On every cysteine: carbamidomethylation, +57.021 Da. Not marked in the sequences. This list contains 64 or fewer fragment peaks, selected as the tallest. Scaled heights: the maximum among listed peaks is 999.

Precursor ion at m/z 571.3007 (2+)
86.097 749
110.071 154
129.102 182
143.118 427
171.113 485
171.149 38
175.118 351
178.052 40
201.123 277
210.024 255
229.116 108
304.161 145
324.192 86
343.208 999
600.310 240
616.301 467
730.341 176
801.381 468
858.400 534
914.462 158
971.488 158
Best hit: AVLGGGSPEAQR
P(correct): 0.90
Calculated mass: 1140.5887 Da | Backbone bonds with an ion: 5 of 11 | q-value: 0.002 | From protein: Transcriptional regulator, TetR family (PP_3960, Q88FW7) | Residues: 114-125 | Residues whose order the peaks leave open: A1-V2, G5-S7, P8-Q11
Annotated peaks: 86.097 [imm. L/I], 143.118 [a2+], 171.113 [b2+], 175.118 [y1+], 600.310 [y5+], 801.381 [y8+], 858.400 [y9+], 971.488 [y10+]

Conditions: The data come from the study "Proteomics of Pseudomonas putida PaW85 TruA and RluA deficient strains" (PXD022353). The sample material stems from Pseudomonas putida KT2440. Sample details: strain: PaW85 (KT2440 isogenic); material: whole cells; genotype: truA deletion; medium: M9 glucose + casamino acids; time: mid-log phase. The peptides come from proteins digested with trypsin. The instrument was LTQ Orbitrap XL.